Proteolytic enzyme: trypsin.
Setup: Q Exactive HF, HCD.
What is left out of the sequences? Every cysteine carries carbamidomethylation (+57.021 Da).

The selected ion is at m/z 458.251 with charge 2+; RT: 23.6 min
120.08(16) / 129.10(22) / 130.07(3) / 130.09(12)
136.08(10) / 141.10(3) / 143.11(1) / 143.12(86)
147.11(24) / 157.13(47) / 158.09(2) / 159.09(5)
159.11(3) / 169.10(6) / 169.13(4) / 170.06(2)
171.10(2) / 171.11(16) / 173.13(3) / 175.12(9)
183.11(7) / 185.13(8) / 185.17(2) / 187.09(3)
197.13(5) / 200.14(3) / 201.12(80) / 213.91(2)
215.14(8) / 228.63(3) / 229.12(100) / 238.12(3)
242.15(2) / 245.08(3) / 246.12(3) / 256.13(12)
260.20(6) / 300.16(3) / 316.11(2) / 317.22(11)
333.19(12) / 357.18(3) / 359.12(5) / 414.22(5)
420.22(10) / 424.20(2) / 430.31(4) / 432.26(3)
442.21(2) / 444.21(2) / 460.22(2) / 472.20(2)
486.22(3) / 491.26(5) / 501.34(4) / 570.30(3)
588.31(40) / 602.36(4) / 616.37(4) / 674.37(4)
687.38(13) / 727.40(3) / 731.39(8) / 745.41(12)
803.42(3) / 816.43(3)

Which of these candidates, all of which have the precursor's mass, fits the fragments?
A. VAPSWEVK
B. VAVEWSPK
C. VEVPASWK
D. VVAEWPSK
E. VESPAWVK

Answer: C
A count of matched b and y ions gives 3 for A, 3 for B, 8 for C, 2 for D and 5 for E.

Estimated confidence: high, 99%
Peaks accounted for: b2 (229.12) | a2 (201.12) | y5 (588.31) | y1 (147.11) | y1-18 (129.10) | y6 (687.38) | y1-17 (130.09) | internal-PAS (256.13) | y2 (333.19) | y3 (420.22) | internal-PA (169.10) | imm. W (159.09) | internal-VP (197.13) | y4 (491.26) | internal-VP-28 (169.13) | y7 (816.43) | internal-PAS-18 (238.12) | y5-18 (570.30) | internal-PA-28 (141.10) | internal-PASW (442.21)
Looks chimeric with: AVEDALGIK (2+, m/z 458.26): b2 (171.11) | y2 (260.20) | b3 (300.16) | y3 (317.22) | y4 (430.31) | b5 (486.22) | y5 (501.34) | y6 (616.37) | y7 (745.41)